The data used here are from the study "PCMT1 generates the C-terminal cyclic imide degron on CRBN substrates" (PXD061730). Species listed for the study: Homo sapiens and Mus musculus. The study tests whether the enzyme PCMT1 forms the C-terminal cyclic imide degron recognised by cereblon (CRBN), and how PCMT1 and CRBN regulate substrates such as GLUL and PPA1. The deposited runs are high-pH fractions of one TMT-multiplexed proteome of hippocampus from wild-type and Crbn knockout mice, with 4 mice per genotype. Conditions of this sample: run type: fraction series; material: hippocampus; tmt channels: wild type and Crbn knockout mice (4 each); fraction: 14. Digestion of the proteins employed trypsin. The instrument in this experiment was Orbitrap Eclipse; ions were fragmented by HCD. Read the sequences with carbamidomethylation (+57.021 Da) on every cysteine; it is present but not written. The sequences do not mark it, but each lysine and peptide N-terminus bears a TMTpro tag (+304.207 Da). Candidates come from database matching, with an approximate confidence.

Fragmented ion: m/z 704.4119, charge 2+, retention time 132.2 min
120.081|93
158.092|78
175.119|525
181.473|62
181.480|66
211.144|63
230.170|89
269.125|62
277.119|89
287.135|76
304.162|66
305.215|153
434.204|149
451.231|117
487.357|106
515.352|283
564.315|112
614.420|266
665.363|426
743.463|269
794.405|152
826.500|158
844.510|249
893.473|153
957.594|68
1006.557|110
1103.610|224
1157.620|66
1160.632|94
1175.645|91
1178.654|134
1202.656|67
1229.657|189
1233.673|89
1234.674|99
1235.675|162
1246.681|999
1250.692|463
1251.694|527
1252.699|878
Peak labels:
mz,ion
175.119,y1 +R
304.162,y2 +E
451.231,y3 +F
564.315,y4 +I
665.363,y5 +T
794.405,y6 +E
893.473,y7 +V
1006.557,y8 +L
515.352,b2 +PL
614.420,b3 +V
743.463,b4 +E
844.510,b5 +T
957.594,b6 +I
158.092,y1-NH3
287.135,y2-NH3
434.204,y3-NH3
826.500,b5-H2O
487.357,a2
277.119,int(FE)
120.081,imm(F)
305.215,intact tag
Best match: PLVETIFER
Chance of being right: 0.99
Precursor error: -0.1 ppm; Observed mass: 1406.809 Da; Order not shown by the fragments: none